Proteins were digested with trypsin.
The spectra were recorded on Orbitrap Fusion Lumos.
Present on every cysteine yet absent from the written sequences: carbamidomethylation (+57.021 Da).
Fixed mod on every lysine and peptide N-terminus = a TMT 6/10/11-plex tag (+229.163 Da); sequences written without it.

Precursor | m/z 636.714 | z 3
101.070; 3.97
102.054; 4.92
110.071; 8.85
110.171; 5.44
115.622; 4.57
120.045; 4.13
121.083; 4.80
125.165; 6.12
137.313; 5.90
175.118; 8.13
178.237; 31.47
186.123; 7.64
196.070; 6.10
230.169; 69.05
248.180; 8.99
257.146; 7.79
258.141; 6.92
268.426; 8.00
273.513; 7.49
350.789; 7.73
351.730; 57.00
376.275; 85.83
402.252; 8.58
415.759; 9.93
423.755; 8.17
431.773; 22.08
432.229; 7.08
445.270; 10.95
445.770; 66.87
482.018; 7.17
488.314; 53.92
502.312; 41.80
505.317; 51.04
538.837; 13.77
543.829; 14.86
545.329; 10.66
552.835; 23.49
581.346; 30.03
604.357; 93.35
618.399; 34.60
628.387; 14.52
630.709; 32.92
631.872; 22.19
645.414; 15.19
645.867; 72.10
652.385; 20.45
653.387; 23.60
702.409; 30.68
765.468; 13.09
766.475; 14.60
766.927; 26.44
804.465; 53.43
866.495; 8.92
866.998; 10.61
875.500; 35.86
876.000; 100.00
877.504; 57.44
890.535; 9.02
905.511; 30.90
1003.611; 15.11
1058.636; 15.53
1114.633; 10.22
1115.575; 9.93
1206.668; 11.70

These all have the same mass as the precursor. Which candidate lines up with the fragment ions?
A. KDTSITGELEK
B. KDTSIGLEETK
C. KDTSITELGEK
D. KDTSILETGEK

A, i.e. KDTSITGELEK. b and y ions matched in the spectrum: 17 for A, 10 for B, 14 for C and 12 for D.

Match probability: 99%
Assigned peaks:
y1	376.275
b8++	645.867
tag ion	230.169
b4++	445.770
b2++	351.730
y5	804.465
y2	505.317
b5++	502.312
y3	618.399
parent-H2O+++	630.709
y6	905.511
b9++	702.409
b7++	581.346
b10++	766.927
b6++	552.835
b5	1003.611
b6-H2O++	543.829
y9	1206.668
b4	890.535
b3++	402.252
Imm-E	102.054